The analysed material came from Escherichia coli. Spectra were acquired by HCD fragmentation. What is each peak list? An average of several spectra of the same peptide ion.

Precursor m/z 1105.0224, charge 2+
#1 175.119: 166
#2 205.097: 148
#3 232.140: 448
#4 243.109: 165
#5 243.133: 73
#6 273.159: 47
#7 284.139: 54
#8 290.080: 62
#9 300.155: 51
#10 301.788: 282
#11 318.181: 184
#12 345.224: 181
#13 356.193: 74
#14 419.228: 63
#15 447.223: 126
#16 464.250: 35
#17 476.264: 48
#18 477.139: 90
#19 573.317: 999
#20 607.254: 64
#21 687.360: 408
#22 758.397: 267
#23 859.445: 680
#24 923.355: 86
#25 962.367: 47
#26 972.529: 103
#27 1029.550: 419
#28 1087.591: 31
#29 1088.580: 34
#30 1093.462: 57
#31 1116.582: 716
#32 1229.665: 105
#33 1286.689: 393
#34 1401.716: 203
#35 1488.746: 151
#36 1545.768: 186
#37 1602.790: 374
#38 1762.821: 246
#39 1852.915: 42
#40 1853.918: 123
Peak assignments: 175.119 (y1); 232.140 (y2); 345.224 (y3); 476.264 (y4); 573.317 (y5); 687.360 (y6); 758.397 (y7); 859.445 (y8); 972.529 (y9); 1029.550 (y10); 1116.582 (y11); 1229.665 (y12); 1286.689 (y13); 1401.716 (y14); 1488.746 (y15); 1545.768 (y16); 1602.790 (y17); 1762.821 (y18); 205.097 (b2); 318.181 (b3); 447.223 (b4); 607.254 (b5); 923.355 (b9); 1093.462 (b11); 962.367 (b10-H2O); 419.228 (a4); 243.133 (int LE); 290.080 (int EC(cam)); 300.155 (int GLE)
Best hit: FGLEC(cam)GGSDGLSGITANPMLGR - firm
Modifications: carbamidomethylation on C5; Elemental formula: C92H149N27O32S2; Theoretical neutral mass: 2208.0303 Da; Bond coverage: 20 of 21; Protein match: Altronate dehydratase (uxaA, P42604); Position in protein: 260-281; Species: Escherichia coli; Stretches of unproven order: F1-G2